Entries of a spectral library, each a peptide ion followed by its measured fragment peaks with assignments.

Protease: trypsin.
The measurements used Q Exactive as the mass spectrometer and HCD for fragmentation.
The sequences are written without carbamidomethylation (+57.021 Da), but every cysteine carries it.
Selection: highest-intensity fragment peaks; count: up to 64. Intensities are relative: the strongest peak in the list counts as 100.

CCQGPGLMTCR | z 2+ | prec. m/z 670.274
97.486:7
101.072:34 (imm Q)
102.056:12
110.071:6
116.017:6
120.081:14
129.103:31
133.043:45 (a1)
136.076:10
139.050:19
141.102:28
147.113:9
157.098:6
159.077:10
161.038:8
169.097:17
171.113:10
175.119:34 (y1)
178.065:71
181.098:7
185.092:9
187.144:14
204.080:7
212.103:18 (int(GPG))
213.033:8
216.098:12
230.060:10
246.157:23
249.124:14
283.104:11
289.096:7
293.074:7 (a2)
295.141:13
300.118:10
304.042:6
313.151:9
317.146:20
321.069:28 (b2)
323.136:7
329.661:7
335.150:9 (y2)
358.119:11
436.196:15 (y3)
449.128:10 (b3)
453.246:6
501.315:9
567.238:31 (y4)
572.353:7
658.317:31
680.323:8 (y5)
737.342:11 (y6)
740.442:100
834.397:59 (y7)
868.452:35
869.476:20
874.391:7 (y8-17)
891.418:90 (y8)
956.517:38
1002.456:21 (y9-17)
1019.476:31 (y9)
1066.551:7
1084.573:8
1171.609:23
1179.508:6 (y10)
Assignment confidence: 99%

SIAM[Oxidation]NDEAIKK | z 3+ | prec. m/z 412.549
86.097:34 (imm L/I)
87.056:8 (imm N)
97.486:3
101.072:2
102.056:4 (imm E)
105.066:3
110.072:2
120.081:5
125.071:2
127.087:5
128.107:10
129.103:37 (y1-18)
130.087:9 (y1-17)
136.062:6
136.076:13
138.055:30
147.113:15 (y1)
152.057:2
155.082:8
155.118:2
157.134:2
170.093:1
173.129:100 (a2)
175.119:5
198.088:1
201.087:2 (int(EA))
201.124:10 (b2)
202.053:6
216.089:1
218.150:2
219.080:7 (int(AM[Oxidation]))
226.156:1
230.078:3 (int(ND))
242.187:2 (int(IK))
244.166:4 (a3)
251.069:2
257.198:3 (y2-18)
265.118:2
275.208:11 (y2)
279.145:1
316.115:2 (int(DEA))
359.120:2 (int(NDE))
377.114:2 (int(M[Oxidation]ND))
388.292:3 (y3)
395.217:4
430.158:7 (int(NDEA))
442.232:2
448.151:2 (int(AM[Oxidation]ND))
450.744:4 (y8-64^2)
459.330:3 (y4)
482.743:2 (y8^2)
486.263:6
496.167:2
517.310:2
560.166:1
570.361:2 (y5-18)
584.232:2
588.373:3 (y5)
611.279:2
624.300:2
697.316:1
703.400:5 (y6)
800.421:3 (y7-17)
817.442:10 (y7)
Assignment confidence: 99%

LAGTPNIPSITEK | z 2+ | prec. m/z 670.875
97.485:5
102.055:4 (imm E)
113.071:7
120.081:12
129.102:9 (y1-18)
131.082:10 (int(GT-28))
136.076:11
142.123:6
147.113:9 (y1)
157.134:37 (a2)
159.076:13 (int(GT))
167.082:4 (int(PS-18))
175.119:4
183.149:4 (int(IP-28))
184.109:8 (int(PN-28))
185.092:5 (int(PS))
185.129:50 (b2)
185.165:17
197.129:4 (int(IT-18))
200.140:5
202.119:4
211.144:3 (int(IP))
212.103:50 (int(PN))
213.160:10
215.139:4 (int(IT))
230.114:11 (int(AGT))
233.129:6
241.155:4
242.150:23 (b3)
258.145:5 (y2-18)
261.124:5
280.166:9 (int(IPS-18))
297.193:7
298.177:12 (int(IPS))
315.203:5 (a4)
325.187:31 (b4-18)
343.197:9 (b4)
377.203:17 (y3)
381.214:7
399.225:4 (int(PSIT))
402.236:5
459.256:11
465.246:4
490.288:5 (y4)
491.264:5 (y9-17^2)
499.780:9 (y9^2)
510.255:5
528.267:6 (int(PSITE))
536.282:4 (b6-18)
541.298:4 (y10-18^2)
569.809:4 (y11-18^2)
577.320:5 (y5)
604.346:5
622.354:5 (int(PNIPSI))
629.362:6
656.362:9 (y6-18)
674.372:100 (y6)
723.404:4
742.445:6
787.457:14 (y7)
901.498:10 (y8)
981.534:3 (y9-17)
998.551:40 (y9)
1156.618:4 (y11)
Assignment confidence: 99%

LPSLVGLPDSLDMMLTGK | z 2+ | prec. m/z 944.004
130.086:8 (y1-17)
147.113:11 (y1)
157.097:8 (int(VG))
167.082:26 (int(PS-18))
173.128:8 (int(SL-28))
183.149:27 (a2)
185.092:33 (int(PS))
186.124:7 (y2-18)
201.124:13 (int(SL))
202.119:8
204.135:18 (y2)
211.144:27 (b2)
213.087:7 (int(PD))
213.160:8 (int(LV))
229.118:9 (int(LD))
270.181:21 (a3)
280.166:71 (b3-18)
298.176:100 (b3)
300.119:10 (int(PDS))
305.182:33 (y3)
324.217:8
339.203:9
365.255:12
369.250:25
374.240:8
383.266:38 (a4)
393.250:17 (b4-18)
397.245:30 (int(PSLV))
411.260:25 (b4)
418.266:20 (y4)
436.256:14
450.271:9
454.266:13 (int(PSLVG))
479.322:8
482.334:23 (a5)
510.220:16
510.329:8 (b5)
528.231:44 (int(PDSLD))
539.356:28 (a6)
549.307:21 (y5)
549.341:11 (b6-18)
567.350:28 (b6)
578.392:8
584.378:29
641.261:10
652.439:17 (a7)
659.270:19 (int(PDSLDM))
680.348:27 (y6)
680.433:9 (b7)
712.471:10
714.313:14
772.297:8
790.311:19
795.373:16 (y7)
903.392:12
924.624:7
995.491:17 (y9)
1053.670:11
1152.736:8
1189.556:7 (y11-18)
1207.566:76 (y11)
1320.651:7 (y12)
1377.677:28 (y13)
1476.746:11 (y14)
Assignment confidence: 99%